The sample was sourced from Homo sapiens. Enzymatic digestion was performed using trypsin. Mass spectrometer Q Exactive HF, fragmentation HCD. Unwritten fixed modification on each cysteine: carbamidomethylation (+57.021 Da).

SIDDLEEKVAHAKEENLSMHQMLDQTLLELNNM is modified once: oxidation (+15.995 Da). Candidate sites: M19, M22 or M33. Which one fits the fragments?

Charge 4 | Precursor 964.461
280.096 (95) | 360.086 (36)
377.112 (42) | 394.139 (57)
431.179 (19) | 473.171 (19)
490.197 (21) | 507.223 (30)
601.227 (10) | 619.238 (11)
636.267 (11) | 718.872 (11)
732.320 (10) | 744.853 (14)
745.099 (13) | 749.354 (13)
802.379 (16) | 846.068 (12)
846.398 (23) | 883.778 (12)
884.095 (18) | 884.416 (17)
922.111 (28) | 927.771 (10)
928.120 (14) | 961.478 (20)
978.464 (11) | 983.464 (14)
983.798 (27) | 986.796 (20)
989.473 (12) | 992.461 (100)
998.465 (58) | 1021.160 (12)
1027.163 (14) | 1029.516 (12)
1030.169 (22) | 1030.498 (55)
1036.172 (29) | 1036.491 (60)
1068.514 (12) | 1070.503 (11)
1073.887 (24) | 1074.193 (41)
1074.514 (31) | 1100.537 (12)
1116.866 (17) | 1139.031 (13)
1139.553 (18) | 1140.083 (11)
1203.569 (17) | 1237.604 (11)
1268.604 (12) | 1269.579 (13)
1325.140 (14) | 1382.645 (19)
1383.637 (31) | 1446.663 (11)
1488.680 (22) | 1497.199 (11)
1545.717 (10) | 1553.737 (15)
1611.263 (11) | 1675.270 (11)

Modified at M33: SIDDLEEKVAHAKEENLSMHQMLDQTLLELNNM[Oxidation]. A fit to y2 at 280.096, y3 at 394.139 and b26^3 at 998.465 is obtained with M33 and not with M22. The ion evidence from y2 at 280.096, y3 at 394.139 and b26^3 at 998.465 matches a modified M33 and not a modification on M19.

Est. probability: 0.99
Ions assigned: 280.096 -> y2 | 377.112 -> y3-NH3 | 394.139 -> y3 | 431.179 -> b4 | 490.197 -> y4-NH3 | 507.223 -> y4 | 619.238 -> y5-NH3 | 636.267 -> y5 | 718.872 -> b13^2 | 732.320 -> y6-NH3 | 749.354 -> y6 | 802.379 -> b21^3 | 846.068 -> b22^3 | 846.398 -> b22^3 M+1 | 922.111 -> b24^3 | 961.478 -> b17^2 | 998.465 -> b26^3 | 1029.516 -> b9 | 1036.172 -> b27^3 | 1070.503 -> b19^2 | 1074.514 -> y9-NH3 | 1100.537 -> b10 | 1116.866 -> b29^3 | 1139.031 -> b20^2 | 1237.604 -> b11 | 1268.604 -> b22^2 | 1325.140 -> b23^2 | 1382.645 -> b24^2 | 1446.663 -> b25^2 | 1488.680 -> b26-NH3^2 | 1497.199 -> b26^2 | 1553.737 -> b27^2